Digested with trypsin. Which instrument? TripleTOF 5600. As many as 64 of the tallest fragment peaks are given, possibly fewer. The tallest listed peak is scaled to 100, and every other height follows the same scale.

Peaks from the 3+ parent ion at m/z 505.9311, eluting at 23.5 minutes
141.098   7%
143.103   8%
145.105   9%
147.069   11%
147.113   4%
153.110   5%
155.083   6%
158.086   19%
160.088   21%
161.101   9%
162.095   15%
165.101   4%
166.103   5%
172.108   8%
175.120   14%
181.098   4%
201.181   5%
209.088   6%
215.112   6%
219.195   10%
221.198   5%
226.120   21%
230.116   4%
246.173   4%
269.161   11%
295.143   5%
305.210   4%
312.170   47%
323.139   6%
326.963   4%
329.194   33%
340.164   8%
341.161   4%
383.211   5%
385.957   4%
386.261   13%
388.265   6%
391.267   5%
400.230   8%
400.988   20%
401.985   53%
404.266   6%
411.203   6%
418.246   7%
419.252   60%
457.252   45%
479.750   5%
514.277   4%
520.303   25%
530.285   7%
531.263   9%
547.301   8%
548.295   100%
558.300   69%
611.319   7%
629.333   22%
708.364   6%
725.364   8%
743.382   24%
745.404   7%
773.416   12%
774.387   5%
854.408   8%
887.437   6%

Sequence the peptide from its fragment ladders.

The precursor ion (m/z 505.9311, charge 3+) has a neutral mass of 1514.771 Da.

Reading the y ions from the C-terminus, with water plus a proton (19.018) as the start:
y1 175.120: +156.102 = R
y3 329.194: +154.074 = a gap (could be G + P, in either order)
y4 400.230: +71.036 = A
y5 457.252: +57.022 = G
y6 558.300: +101.048 = T
y7 629.333: +71.033 = A
y8 743.382: +114.049 = N
MH+ exceeds the last y ion by 772.40, corresponding to a gap, left open

With a proton (1.007) as the starting point, the b ladder from the N-terminus reads:
b1 419.252: +418.245 = N with the terminal +304.21
b2 548.295: +129.043 = E
b4 773.416: +225.121 = a gap (could be P + Q, in either order)

What the steps support is [iTRAQ8plex]-NE(225.121 Da)NATGA(154.074 Da)R; they leave the rest open.

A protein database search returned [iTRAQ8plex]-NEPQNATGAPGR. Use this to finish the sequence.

Gap 225.121 -> PQ (225.111)
Gap 154.074 -> PG (154.074)
Calculated mass 1514.774 Da; observed 1514.771 Da.

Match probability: 0.99
Peak annotations:
y1	175.120
y3	329.194
y3(2+)	165.101
y4	400.230
y5	457.252
y6	558.300
y7	629.333
y8	743.382
b1	419.252
b2	548.295
b4	773.416
b5	887.437
y2-17	215.112
y3-17	312.170
y4-17	383.211
y7-18	611.319
y8-18	725.364
y9-17	854.408
b2-18	530.285
b2-17	531.263
a1	391.267
a2	520.303
internal-PG	155.083
internal-PQ	226.120
internal-ATG	230.116
internal-PQN	340.164
whole tag	305.210